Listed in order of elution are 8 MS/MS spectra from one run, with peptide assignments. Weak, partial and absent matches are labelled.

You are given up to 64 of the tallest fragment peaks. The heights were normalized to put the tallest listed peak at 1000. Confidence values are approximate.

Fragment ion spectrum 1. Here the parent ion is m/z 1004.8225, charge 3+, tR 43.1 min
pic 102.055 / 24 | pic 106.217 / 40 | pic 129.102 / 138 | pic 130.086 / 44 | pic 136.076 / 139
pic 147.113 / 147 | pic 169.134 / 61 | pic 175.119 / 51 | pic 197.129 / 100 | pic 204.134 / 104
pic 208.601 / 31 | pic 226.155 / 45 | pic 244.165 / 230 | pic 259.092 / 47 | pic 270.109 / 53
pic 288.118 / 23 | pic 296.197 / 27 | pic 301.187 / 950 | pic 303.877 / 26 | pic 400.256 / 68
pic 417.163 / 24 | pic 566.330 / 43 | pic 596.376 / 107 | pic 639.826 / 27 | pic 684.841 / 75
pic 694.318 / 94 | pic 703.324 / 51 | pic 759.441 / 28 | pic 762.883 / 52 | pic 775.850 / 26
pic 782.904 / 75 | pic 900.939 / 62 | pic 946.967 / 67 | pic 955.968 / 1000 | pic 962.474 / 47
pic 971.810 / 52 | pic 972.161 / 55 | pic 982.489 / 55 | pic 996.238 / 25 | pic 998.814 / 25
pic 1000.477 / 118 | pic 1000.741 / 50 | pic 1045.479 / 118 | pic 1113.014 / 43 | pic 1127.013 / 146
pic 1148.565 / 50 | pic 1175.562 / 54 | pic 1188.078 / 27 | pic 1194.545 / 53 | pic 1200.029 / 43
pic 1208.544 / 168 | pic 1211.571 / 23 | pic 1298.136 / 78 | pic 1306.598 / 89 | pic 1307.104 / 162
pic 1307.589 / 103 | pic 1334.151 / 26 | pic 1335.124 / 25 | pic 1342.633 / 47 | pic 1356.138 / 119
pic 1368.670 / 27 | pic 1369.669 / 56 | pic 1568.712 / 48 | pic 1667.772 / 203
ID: GTEEPVKVREAGDGVFEC(cam)EYYPVVPGK at M+1 (prob. 0.90)
Order not shown by the fragments: G1-E3, P5-D13, G14-V15, F16-E17, C18-E19, P22-V23
Annotation: 301.19 y3, 1208.54 b21++, 1307.10 b23++ M+1, 147.11 y1, 1127.01 b20++, 136.08 immonium Y, 129.10 y1-H2O, 1356.14 b24++, 1045.48 b19++, 596.38 y6, 204.13 y2, 197.13 int PV, 1306.60 b23++, 1298.14 y23++, 684.84 b13++, 400.26 y4, 900.94 b17++, 169.13 int PV-CO, 1369.67 b13 M+1, 1194.55 y10-NH3, 270.11 b3-H2O, 762.88 b15++, 259.09 int EE, 130.09 y1-NH3, 1200.03 b21-NH3++, 759.44 y7, 1368.67 b13, 296.20 int PVV, 998.81 p-NH3+++, 417.16 b4, 102.06 immonium E, 1211.57 y10, 288.12 b3

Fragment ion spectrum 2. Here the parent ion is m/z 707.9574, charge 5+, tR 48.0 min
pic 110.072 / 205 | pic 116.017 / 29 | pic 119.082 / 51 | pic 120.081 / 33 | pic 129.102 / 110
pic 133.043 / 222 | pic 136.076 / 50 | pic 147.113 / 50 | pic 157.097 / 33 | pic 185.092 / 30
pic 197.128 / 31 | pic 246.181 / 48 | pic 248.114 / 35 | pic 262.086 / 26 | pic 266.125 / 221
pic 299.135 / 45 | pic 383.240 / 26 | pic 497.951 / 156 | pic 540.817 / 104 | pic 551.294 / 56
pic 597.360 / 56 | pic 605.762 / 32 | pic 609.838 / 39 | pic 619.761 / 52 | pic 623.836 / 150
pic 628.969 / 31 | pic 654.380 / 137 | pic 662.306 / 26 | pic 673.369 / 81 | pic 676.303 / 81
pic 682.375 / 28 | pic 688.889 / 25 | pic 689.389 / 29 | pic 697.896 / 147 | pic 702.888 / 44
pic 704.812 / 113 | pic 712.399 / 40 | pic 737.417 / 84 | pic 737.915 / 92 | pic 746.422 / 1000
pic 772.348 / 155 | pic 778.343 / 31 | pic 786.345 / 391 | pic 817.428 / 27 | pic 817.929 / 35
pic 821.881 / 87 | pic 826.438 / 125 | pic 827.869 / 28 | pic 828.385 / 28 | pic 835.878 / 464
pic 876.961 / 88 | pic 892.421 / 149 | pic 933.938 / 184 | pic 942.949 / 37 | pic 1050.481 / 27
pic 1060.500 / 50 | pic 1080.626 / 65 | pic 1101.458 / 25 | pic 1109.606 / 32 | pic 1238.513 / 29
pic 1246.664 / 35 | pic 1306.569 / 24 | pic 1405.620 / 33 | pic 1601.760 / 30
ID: AGHPFMW(diox)NQHLGYVLTC(cam)PSNLGTGLRGGVHVK (prob. 0.60); AGHPFM(diox)WNQHLGYVLTC(cam)PSNLGTGLRGGVHVK (prob. 0.25)
Annotation for the leading candidate: 746.42 y15++, 835.88 b14++, 786.35 b13++, 133.04 immonium C(cam), 266.13 b3, 110.07 immonium H, 933.94 b16-H2O++, 497.95 y15+++, 892.42 b15++, 697.90 y14++, 654.38 y13++, 826.44 y16++, 704.81 b12++, 129.10 y1-H2O, 540.82 y11++, 737.92 y15-NH3++, 876.96 y17++, 737.42 y15-H2O++, 676.30 b11++, 1080.63 y11, 551.29 y16+++, 597.36 y12++, 619.76 b10++, 136.08 immonium Y, 147.11 y1, 246.18 y2, 299.14 int PSN, 942.95 b16++, 248.11 b3-H2O, 817.93 y16-NH3++, 157.10 int GV, 120.08 immonium F, 628.97 b16+++, 185.09 int PS, 1238.51 b10, 689.39 y14-NH3++, 817.43 y16-H2O++, 262.09 int TC(cam), 383.24 y3, 1101.46 b9, 688.89 y14-H2O++

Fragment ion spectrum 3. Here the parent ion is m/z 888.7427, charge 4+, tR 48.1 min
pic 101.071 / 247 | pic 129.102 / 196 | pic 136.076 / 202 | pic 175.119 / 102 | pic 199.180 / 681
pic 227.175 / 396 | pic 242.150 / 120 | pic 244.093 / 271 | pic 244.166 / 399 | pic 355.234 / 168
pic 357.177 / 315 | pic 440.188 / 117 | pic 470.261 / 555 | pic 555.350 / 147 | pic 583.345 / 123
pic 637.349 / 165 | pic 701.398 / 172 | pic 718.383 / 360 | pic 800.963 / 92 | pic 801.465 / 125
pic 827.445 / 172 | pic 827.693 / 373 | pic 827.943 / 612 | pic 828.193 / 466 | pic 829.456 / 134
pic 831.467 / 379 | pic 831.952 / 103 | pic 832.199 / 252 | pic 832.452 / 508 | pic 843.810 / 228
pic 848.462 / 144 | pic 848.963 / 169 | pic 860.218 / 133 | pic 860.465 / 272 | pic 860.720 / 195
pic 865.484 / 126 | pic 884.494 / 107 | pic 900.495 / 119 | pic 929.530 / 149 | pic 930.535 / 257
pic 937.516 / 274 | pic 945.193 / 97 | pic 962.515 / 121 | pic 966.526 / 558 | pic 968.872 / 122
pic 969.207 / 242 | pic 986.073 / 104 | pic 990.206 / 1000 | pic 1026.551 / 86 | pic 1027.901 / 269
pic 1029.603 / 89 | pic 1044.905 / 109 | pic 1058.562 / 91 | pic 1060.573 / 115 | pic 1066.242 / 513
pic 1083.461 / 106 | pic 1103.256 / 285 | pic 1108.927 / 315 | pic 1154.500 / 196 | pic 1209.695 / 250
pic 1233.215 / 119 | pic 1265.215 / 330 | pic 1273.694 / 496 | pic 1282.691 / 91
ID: ILQDIASGSHPFSQVLKEAKKPM(ox)VVLGSSALQR at M+1 (prob. 0.95)
Order not shown by the fragments: G8-H10, P11-V15, A19-K20, P22-M23, G27-Q32
Annotation: 990.21 y28+++, 199.18 a2, 966.53 y27+++, 470.26 b4, 1066.24 y30+++, 832.45 y31++++ M+2, 1273.69 y12, 227.18 b2, 831.47 y8, 718.38 y7, 1265.22 y23++, 1108.93 y31+++, 357.18 int LQD, 937.52 y26+++, 860.47 y32++++ M+1, 244.09 int QD, 1027.90 y29+++, 930.54 y9, 832.20 y31++++ M+1, 1209.70 y12-CH4SO, 101.07 immonium Q, 843.81 y23+++, 860.72 y32++++ M+2, 701.40 y13++, 355.23 b3, 637.35 y12++, 929.53 y17++, 555.35 a5, 860.22 y32++++, 865.48 y16++, 801.47 y15++ M+1, 583.35 b5, 242.15 int LQ, 1233.22 y23-CH4SO++, 986.07 y18++, 831.95 y31++++, 175.12 y1, 945.19 b26+++, 800.96 y15++, 1029.60 y10

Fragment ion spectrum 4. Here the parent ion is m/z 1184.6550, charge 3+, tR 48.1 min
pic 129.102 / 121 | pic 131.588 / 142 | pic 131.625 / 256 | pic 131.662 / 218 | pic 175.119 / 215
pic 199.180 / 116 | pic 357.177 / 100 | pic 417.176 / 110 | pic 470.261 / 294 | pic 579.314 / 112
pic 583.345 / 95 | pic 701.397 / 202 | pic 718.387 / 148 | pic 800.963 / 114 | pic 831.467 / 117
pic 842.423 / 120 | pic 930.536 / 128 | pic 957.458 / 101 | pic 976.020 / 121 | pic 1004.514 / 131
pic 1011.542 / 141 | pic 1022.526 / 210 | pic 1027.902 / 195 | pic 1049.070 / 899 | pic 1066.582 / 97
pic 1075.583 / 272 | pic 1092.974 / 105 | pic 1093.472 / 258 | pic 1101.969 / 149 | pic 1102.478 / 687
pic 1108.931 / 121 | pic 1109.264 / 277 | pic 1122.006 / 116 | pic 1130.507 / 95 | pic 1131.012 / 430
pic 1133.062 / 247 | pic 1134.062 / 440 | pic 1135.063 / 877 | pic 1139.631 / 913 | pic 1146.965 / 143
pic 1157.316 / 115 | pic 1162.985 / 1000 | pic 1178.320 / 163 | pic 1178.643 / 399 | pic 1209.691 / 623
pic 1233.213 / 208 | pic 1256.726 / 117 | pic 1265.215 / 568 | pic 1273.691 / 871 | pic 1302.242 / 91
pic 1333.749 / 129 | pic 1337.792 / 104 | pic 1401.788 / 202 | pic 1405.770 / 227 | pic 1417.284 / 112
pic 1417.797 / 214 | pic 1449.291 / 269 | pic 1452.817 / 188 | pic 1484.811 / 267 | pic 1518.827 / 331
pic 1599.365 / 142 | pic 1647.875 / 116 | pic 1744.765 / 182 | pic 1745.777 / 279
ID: ILQDIASGSHPFSQVLKEAKKPM(ox)VVLGSSALQR at M+1 (prob. 0.85)
Order not shown by the fragments: Q3-D4, G8-S9, P11-E18, P22-V24, G27-Q32
Annotation: 1162.99 p-CH4SO+++, 1139.63 b21++, 1273.69 y12, 1209.69 y12-CH4SO, 1265.22 y23++, 1178.64 p-NH3+++, 470.26 b4, 1109.26 y31+++ M+1, 1075.58 b20++, 1449.29 y27++, 1484.81 y28++, 1405.77 y26++, 175.12 y1, 1417.80 b26++ M+1, 1022.53 b10, 1233.21 y23-CH4SO++, 701.40 y13++, 1401.79 y13, 1178.32 p-H2O+++, 718.39 y7, 1011.54 b19++, 1004.51 b10-H2O, 1333.75 y24++, 930.54 y9, 976.02 b18++, 1108.93 y31+++, 831.47 y8, 199.18 a2, 800.96 y15++, 1417.28 b26++, 1337.79 y13-CH4SO, 357.18 int LQD, 1066.58 b20-H2O++, 583.35 b5

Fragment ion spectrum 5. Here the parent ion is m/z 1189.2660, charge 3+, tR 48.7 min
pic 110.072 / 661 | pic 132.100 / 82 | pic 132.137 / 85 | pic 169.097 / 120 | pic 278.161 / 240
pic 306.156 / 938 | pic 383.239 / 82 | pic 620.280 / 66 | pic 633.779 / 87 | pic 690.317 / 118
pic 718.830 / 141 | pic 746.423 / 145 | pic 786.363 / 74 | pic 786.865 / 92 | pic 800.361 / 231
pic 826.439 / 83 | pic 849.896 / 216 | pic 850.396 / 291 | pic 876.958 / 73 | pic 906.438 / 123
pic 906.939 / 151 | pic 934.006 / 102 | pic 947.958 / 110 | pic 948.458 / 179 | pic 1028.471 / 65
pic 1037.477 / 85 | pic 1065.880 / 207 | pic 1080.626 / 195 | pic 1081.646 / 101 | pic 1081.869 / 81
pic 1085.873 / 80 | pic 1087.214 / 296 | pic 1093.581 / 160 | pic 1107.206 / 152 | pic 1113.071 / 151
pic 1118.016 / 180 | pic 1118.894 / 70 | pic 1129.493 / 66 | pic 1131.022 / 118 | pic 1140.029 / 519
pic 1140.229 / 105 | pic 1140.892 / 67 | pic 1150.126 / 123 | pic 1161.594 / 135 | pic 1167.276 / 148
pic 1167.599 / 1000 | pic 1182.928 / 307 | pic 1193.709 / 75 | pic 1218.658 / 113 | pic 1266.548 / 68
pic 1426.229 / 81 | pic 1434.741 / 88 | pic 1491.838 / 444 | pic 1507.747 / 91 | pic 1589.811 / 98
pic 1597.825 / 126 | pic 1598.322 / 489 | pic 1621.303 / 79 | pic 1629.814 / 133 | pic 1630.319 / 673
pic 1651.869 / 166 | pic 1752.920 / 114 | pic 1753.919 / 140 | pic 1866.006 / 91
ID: unassigned

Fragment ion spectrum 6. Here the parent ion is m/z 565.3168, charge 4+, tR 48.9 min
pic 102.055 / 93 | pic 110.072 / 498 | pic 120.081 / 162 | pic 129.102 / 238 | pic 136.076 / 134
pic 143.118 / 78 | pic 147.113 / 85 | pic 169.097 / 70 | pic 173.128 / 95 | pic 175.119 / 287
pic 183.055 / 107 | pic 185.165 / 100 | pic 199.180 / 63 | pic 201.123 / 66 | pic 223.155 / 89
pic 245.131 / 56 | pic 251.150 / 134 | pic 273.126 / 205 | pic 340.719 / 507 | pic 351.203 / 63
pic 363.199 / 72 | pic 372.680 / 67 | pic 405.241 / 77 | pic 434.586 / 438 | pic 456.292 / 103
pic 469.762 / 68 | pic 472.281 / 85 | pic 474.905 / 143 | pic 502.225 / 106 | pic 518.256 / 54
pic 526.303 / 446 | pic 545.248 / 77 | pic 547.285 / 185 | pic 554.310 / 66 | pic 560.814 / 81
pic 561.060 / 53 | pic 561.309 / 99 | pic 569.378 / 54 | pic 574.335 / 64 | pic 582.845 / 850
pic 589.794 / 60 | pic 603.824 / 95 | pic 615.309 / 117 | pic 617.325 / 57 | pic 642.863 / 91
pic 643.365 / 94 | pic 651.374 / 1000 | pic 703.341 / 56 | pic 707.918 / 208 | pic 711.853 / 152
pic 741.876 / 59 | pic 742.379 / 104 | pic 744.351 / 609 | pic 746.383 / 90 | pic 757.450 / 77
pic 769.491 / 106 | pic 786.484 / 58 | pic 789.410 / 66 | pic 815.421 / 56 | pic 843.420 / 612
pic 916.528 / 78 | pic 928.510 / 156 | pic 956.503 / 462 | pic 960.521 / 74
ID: TRDELEVIHLIEEHRLVR at M+1 (prob. 0.99)
Order not shown by the fragments: T1-E4, H14-V17
Annotation: 651.37 y10++, 582.85 y9++, 843.42 b7, 744.35 b6, 340.72 y5++, 110.07 immonium H, 956.50 b8, 526.30 y8++, 434.59 y10+++, 175.12 y1, 707.92 y11++, 547.29 b9++, 928.51 a8, 251.15 int IH, 615.31 b5, 502.23 b4, 561.31 p-NH3++++ M+2, 603.82 b10++, 643.37 y10-NH3++ M+1, 102.06 immonium E, 642.86 y10-NH3++, 223.16 int IH-CO, 472.28 y11+++, 560.81 p-NH3++++, 757.45 y12++, 405.24 y6++, 469.76 y7++, 372.68 b6++, 789.41 b13++, 574.34 y9-NH3++, 351.20 y8+++, 815.42 a7, 561.06 p-NH3++++ M+1

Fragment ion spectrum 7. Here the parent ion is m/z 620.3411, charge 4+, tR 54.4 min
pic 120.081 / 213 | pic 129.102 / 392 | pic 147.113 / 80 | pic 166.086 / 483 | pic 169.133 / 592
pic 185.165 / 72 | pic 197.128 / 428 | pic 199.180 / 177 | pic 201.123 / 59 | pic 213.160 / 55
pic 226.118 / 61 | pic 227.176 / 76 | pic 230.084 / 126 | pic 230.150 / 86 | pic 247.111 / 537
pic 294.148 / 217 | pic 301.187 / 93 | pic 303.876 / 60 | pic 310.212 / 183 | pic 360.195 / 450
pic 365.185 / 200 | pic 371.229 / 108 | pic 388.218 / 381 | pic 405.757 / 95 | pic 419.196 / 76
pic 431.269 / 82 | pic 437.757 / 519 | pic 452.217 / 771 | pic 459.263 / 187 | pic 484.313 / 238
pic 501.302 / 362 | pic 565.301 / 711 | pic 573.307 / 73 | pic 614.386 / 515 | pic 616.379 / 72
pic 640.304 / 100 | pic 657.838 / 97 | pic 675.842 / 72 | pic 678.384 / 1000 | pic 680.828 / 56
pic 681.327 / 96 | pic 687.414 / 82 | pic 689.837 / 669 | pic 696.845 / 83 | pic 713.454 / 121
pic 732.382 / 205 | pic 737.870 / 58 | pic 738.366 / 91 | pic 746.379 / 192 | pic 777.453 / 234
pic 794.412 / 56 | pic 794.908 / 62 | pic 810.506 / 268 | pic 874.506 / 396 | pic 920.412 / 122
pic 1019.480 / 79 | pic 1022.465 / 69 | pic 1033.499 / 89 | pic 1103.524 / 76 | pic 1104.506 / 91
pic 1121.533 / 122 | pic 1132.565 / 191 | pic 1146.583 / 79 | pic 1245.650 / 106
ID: VMLVNSM(diox)NTVKELLPVLISAM(ox)K (prob. 0.50); VM(diox)LVNSMNTVKELLPVLISAM(ox)K (prob. 0.30)
Annotation for the leading candidate: 678.38 y6, 452.22 y4, 565.30 y5, 689.84 b12++, 169.13 int PV-CO, 437.76 y8++, 614.39 y6-CH4SO, 197.13 int PV, 874.51 y8, 129.10 y1-H2O, 388.22 y4-CH4SO, 501.30 y5-CH4SO, 810.51 y8-CH4SO, 484.31 int KELL, 777.45 y7, 294.15 y2, 365.19 y3, 746.38 b13++, 310.21 int LPV, 199.18 int LL-CO, 1121.53 b10, 713.45 y7-CH4SO, 371.23 int KEL, 681.33 b12-NH3++, 405.76 y8-CH4SO++, 301.19 y3-CH4SO, 738.37 b13-NH3++ M+1, 1104.51 b10-NH3, 230.15 y2-CH4SO, 147.11 y1, 227.18 int LL, 1103.52 b10-H2O, 419.20 int ISAM(ox), 185.17 int LV-CO, 1022.47 b9, 794.91 b14-NH3++ M+1, 201.12 int TV, 737.87 b13-NH3++, 680.83 b12-H2O++, 794.41 b14-NH3++, 213.16 int LV

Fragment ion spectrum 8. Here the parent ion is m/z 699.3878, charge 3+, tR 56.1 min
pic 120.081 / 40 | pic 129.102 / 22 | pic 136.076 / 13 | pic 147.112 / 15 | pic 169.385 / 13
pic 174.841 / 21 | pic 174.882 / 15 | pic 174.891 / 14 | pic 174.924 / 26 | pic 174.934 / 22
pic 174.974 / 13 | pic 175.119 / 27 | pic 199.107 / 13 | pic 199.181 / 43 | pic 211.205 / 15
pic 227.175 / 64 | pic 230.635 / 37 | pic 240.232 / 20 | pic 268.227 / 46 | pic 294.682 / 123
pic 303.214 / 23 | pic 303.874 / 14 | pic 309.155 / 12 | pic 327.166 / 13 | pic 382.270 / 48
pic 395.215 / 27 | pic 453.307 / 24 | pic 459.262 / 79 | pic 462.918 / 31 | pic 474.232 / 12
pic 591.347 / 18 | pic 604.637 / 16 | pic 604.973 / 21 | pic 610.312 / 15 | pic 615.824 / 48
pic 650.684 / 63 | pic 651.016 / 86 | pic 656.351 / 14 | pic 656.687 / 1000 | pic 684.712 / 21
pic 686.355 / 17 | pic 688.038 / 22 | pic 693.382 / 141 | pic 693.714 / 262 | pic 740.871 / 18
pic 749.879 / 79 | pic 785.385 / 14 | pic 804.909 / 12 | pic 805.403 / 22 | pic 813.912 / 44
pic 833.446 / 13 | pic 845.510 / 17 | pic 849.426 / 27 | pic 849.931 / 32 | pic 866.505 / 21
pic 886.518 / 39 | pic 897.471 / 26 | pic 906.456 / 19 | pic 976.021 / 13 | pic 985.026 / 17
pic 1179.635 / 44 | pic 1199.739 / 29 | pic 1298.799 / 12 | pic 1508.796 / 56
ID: (myr)-GNAQERPSETIDRERK (prob. 0.90)
Order not shown by the fragments: Q4-R6, P7-E9, T10-D12, R13-E14
Annotation: 693.71 p-NH3+++, 693.38 p-H2O+++, 294.68 y4++, 459.26 y7++, 749.88 y12-NH3++, 1508.80 b12, 615.82 y10++, 382.27 b2, 268.23 b1, 1179.64 b9, 813.91 y13-NH3++, 849.93 y14-NH3++ M+1, 849.43 y14-NH3++, 897.47 b14++, 453.31 b3, 303.21 y2, 129.10 y1-H2O, 866.51 b6, 240.23 a1, 906.46 y15-NH3++, 686.36 y5-NH3, 610.31 y15+++, 147.11 y1

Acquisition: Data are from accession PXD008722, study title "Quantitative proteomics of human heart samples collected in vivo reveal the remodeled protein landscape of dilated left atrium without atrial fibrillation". The sample was sourced from Homo sapiens. Conditions of this sample: material: right atrium biopsy; clinical group: mitral valve regurgitation; fraction: 7. Digestion of the proteins employed trypsin. Instrument: Q Exactive; fragmentation: HCD.